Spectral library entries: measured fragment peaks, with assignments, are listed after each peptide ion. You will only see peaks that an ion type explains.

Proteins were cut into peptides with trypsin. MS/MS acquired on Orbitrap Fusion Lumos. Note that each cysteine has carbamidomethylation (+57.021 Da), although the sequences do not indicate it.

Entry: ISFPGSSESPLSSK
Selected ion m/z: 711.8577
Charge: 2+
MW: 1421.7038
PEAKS
120.081(62) <imm(F)>
129.102(6) <y1-H2O+>
147.113(8) <y1+>
155.081(6) <int PG>
173.128(8) <a2+>
183.149(6) <int PL-CO>
201.123(10) <b2+>
211.144(18) <int PL>
321.177(6) <y3+>
330.180(6) <b3-H2O+>
434.261(10) <y4+>
452.219(4) <y9-H2O++>
531.312(15) <y5+>
618.345(10) <y6+>
747.388(4) <y7+>
834.417(8) <y8+>
921.450(10) <y9+>
978.471(28) <y10+>
1057.513(15) <y11-H2O+>
1075.524(100) <y11+>
1222.592(13) <y12+>
END
Probability correct: 99%

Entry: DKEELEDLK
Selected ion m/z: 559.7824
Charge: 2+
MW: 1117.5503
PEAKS
102.055(12) <imm(E)>
129.102(100) <y1-H2O+>
130.086(17) <y1-NH3+>
147.113(40) <y1+>
215.139(5) <int EL-CO>
226.118(32) <b2-H2O+>
227.101(8) <b2-NH3+>
242.186(6) <y2-H2O+>
243.133(12) <int EL>
244.129(18) <b2+>
245.075(6) <int ED>
259.093(6) <int EE>
260.196(72) <y2+>
355.160(13) <b3-H2O+>
358.160(12) <int LED>
373.171(20) <b3+>
375.224(15) <y3+>
487.201(6) <int ELED>
502.209(5) <b4+>
504.266(11) <y4+>
615.299(5) <b5+>
617.348(22) <y5+>
726.324(5) <b6-H2O+>
728.388(5) <y6-H2O+>
744.338(11) <b6+>
746.391(40) <y6+>
841.356(7) <b7-H2O+>
857.423(20) <y7-H2O+>
859.365(27) <b7+>
875.434(87) <y7+>
1118.557(49) <parent+>
END
Probability correct: 99%